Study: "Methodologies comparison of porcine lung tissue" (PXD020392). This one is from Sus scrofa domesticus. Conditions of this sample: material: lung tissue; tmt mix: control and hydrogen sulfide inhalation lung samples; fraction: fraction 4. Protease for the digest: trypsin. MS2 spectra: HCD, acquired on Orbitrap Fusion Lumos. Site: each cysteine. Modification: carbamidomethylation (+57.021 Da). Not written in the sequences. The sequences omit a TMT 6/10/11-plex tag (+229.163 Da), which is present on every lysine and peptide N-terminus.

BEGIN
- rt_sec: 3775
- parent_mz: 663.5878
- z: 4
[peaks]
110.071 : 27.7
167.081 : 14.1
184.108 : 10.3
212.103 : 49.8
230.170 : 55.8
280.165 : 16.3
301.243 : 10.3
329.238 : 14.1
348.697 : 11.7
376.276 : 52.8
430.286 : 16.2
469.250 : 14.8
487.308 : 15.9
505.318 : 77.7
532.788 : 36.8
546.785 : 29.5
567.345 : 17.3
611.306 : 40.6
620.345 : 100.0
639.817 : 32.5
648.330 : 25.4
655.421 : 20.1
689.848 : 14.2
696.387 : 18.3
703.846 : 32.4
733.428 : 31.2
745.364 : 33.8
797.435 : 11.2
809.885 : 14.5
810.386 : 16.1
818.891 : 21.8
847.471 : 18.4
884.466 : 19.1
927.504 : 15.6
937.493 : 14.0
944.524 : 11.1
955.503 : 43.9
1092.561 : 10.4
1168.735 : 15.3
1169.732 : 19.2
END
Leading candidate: VTHETSAHEGQTEAPNIDEK [very strong]
Theoretical neutral mass: 2650.3240 Da; Precursor mass error: -0.7 ppm; Share of listed intensity explained: 85%; Bond coverage: 18 of 19; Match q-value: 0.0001; Neutral mass: 2650.322 Da; Residues whose order the peaks leave open: T12-E13
Matched peaks: 620.345 is y3+; 505.318 is y2+; 230.170 is whole tag; 376.276 is y1+; 212.103 is internal PN; 955.503 is b7+; 611.306 is b9++; 745.364 is b12-H2O++; 639.817 is b10++; 703.846 is b11++; 733.428 is y4+; 546.785 is b8++; 110.071 is Imm-H; 818.891 is b13++; 884.466 is b6+; 847.471 is y5+; 696.387 is b4+; 567.345 is b3+; 430.286 is b2+; 810.386 is b13-H2O++ isotope; 487.308 is y2-H2O+; 927.504 is y6-NH3+; 469.250 is b7-H2O++; 809.885 is b13-H2O++; 329.238 is b1+; 937.493 is b7-H2O+; 348.697 is b4++; 797.435 is b5+; 944.524 is y6+; 1092.561 is b8+; 184.108 is internal PN-CO; 301.243 is a1+